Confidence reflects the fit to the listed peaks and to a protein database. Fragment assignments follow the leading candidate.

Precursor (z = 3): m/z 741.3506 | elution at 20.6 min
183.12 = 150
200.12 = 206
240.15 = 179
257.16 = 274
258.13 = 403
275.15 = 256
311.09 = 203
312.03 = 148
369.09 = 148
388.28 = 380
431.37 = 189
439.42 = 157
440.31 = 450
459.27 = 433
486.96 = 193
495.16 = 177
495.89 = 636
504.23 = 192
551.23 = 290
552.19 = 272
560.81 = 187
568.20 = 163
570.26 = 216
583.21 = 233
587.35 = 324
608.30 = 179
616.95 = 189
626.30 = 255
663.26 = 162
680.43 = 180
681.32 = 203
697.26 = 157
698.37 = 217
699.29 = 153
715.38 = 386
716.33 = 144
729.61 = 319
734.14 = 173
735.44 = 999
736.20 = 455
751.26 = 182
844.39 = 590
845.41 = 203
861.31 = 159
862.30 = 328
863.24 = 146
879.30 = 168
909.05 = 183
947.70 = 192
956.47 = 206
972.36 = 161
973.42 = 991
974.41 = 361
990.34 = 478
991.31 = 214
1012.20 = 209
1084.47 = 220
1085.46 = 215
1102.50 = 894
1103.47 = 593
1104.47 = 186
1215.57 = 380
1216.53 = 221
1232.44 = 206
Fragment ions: y2 +QK 275.15 | y3 +L 388.28 | y4 +A 459.27 | y5 +Q 587.35 | y6 +Q 715.38 | y7 +E 844.39 | y8 +E 973.42 | y9 +E 1102.50 | y10 +L 1215.57 | y10++ 608.30 | y15++ 947.70 | y16++ +E 1012.20 | b2 +QA 200.12 | b6 751.26 | b7 +K 879.30 | b7++ 440.31 | b8++ +Q 504.23 | b9++ +L 560.81 | y2-H2O 257.16 | y2-NH3 258.13 | y5-NH3 570.26 | y6-NH3 698.37 | y8-NH3 956.47 | y9-H2O 1084.47 | b2-NH3 183.12 | b3-H2O 311.09 | b5-NH3 583.21 | b7-H2O 861.31 | b7-NH3 862.30 | b8-NH3 990.34 | b15-H2O++ 909.05 | precursor-H2O+++ 735.44 | y6 isotope 716.33 | y7 isotope 845.41 | b7-NH3 isotope 863.24 | b8-NH3 isotope 991.31 | y9 isotope 1103.47 | y10 isotope 1216.53
Ranking: {"QAEDRC[+47.9847]KQLEEEQQALQK": 0.85}
Modified residues: trioxidation on C6; Formula: C88H148N28O37S; Explained intensity: 68%; Cleavages seen: 13 of 17; From protein: Tropomyosin beta chain (TPM2, P07951)

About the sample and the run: Organism of origin: Homo sapiens. Conditions of this sample: material: skeletal muscle biopsy; clinical group: healthy (no neuromuscular disorder); extract: whole tissue protein lysate, tryptic digest. Protein digestion was performed with trypsin. Fragmentation was carried out by HCD, with Orbitrap Fusion Lumos as the instrument. Expect fragment mass errors of up to 0.5 m/z.